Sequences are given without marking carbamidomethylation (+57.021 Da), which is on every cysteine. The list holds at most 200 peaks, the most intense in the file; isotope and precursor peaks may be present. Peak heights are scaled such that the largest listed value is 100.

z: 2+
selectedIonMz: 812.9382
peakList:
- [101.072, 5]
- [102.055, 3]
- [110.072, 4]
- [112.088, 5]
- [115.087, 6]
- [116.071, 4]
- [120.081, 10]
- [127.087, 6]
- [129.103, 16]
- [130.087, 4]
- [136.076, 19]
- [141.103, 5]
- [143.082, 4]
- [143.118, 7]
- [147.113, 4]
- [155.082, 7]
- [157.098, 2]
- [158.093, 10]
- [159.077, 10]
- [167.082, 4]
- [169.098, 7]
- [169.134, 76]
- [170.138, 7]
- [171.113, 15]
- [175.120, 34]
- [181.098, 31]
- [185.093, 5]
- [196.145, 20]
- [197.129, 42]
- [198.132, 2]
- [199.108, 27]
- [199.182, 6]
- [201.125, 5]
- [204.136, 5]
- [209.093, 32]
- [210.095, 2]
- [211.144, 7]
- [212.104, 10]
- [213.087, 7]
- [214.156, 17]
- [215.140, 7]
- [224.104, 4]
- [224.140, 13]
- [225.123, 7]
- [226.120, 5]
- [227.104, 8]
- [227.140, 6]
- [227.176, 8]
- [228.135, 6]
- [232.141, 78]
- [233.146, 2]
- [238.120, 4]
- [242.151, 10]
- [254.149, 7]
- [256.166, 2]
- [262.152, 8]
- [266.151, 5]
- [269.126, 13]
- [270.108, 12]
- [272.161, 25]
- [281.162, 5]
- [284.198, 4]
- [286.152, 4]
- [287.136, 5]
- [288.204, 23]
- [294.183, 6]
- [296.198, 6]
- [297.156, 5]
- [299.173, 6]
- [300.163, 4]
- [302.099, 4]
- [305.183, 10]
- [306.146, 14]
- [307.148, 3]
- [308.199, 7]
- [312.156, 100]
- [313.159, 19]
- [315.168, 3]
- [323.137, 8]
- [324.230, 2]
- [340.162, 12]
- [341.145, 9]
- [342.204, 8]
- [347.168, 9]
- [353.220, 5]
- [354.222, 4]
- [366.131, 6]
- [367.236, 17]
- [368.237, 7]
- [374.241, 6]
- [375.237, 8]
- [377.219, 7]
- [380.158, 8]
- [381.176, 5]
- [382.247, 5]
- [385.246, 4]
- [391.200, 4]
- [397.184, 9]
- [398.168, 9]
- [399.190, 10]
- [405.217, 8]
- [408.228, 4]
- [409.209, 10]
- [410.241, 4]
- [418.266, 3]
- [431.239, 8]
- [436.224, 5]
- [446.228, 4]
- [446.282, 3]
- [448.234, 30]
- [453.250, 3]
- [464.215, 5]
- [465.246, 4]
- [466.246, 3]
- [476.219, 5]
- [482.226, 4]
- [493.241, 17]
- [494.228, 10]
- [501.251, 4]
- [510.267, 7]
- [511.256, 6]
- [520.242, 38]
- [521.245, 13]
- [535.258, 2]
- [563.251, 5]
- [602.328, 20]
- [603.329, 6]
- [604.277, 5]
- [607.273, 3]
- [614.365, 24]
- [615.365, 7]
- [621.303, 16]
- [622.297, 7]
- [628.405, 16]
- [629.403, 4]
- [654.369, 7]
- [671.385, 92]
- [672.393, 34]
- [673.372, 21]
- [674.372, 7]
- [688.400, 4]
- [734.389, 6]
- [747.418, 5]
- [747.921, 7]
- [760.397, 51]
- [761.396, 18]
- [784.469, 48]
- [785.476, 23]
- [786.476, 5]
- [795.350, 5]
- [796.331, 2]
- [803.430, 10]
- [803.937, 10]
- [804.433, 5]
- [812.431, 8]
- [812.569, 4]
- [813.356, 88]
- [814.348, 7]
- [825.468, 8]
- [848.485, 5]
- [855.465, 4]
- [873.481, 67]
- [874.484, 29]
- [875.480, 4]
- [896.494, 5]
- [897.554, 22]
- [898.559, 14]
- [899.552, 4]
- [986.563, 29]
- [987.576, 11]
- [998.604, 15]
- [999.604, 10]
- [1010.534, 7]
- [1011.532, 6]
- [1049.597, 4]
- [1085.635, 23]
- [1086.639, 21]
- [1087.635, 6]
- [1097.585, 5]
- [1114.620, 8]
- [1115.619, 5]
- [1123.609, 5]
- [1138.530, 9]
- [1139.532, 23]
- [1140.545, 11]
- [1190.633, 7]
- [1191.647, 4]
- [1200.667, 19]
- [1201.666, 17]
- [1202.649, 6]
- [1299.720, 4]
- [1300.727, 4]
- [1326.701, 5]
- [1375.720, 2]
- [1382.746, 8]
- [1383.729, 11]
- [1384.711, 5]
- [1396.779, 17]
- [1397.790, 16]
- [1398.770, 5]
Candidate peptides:
#1 QLGPNQILSAGVVDGR selected as M+1 (confidence 0.90)
Modifications: none
Elemental formula: C69H118N22O23
Calculated monoisotopic mass: 1622.8740 Da
Bonds covered: 11 of 15
Neutral mass: 1623.862 Da (M+1 peak)
Residues whose order the peaks leave open: Q1-L2, P4-N5, G11-V13
Peak identities:
| m/z | ion |
|---|---|
| 232.14 | y2 |
| 873.48 | y9 |
| 760.40 | y8 |
| 175.12 | y1 |
| 986.56 | y10 |
| 874.48 | y9 isotope |
| 272.16 | int LSA |
| 673.37 | y7 |
| 602.33 | y6 |
| 761.40 | y8 isotope |
| 214.16 | a2 |
| 493.24 | b5-NH3 |
| 621.30 | b6-NH3 |
| 269.13 | int GPN |
| 224.14 | b2-H2O |
| 340.16 | int PNQ |
| 158.09 | y1-NH3 |
| 803.43 | prec-H2O^2+ |
| 242.15 | b2 |
| 803.94 | prec-H2O^2+ isotope |
| 397.18 | int GPNQ |
| 347.17 | y3 |
| 1382.75 | y14 |
| 1114.62 | y11 |
| 254.15 | int LSA-H2O |
| 674.37 | y7 isotope |
| 510.27 | b5 |
| 654.37 | y13-H2O^2+ |
| 225.12 | b2-NH3 |
| 603.33 | y6 isotope |
| 299.17 | b3 |
| 734.39 | b7-NH3 |
| 228.14 | int AGV |
| 1115.62 | y11 isotope |
| 112.09 | immonium R-NH3 |
| 281.16 | b3-H2O |
| 1097.59 | y11-NH3 |
| 804.43 | prec-H2O^2+ 2nd isotope |
| 101.07 | a1 |
| 855.47 | y9-H2O |
| 875.48 | y9 2nd isotope |
| 385.25 | int ILSA |
| 315.17 | int SAGV |
| 453.25 | int PNQI |
| 233.15 | y2 isotope |
| 256.17 | int GVV |
| 1375.72 | b14-NH3 |

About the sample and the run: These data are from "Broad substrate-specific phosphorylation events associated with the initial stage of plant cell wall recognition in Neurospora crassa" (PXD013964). This one is from Neurospora crassa. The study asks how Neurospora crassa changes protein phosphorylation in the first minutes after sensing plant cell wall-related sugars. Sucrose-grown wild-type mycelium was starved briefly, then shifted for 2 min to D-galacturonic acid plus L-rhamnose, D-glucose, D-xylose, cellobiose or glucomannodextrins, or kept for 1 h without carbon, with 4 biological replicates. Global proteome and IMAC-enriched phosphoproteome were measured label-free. Conditions of this sample: strain: FGSC 2489; genotype: wild type; medium: Vogel's salts, pre-grown on 2% sucrose; treatment: D-xylose; dose: 2 mM; time: 2 minute. Proteolysis was carried out with trypsin. Note that the instrument was Q Exactive.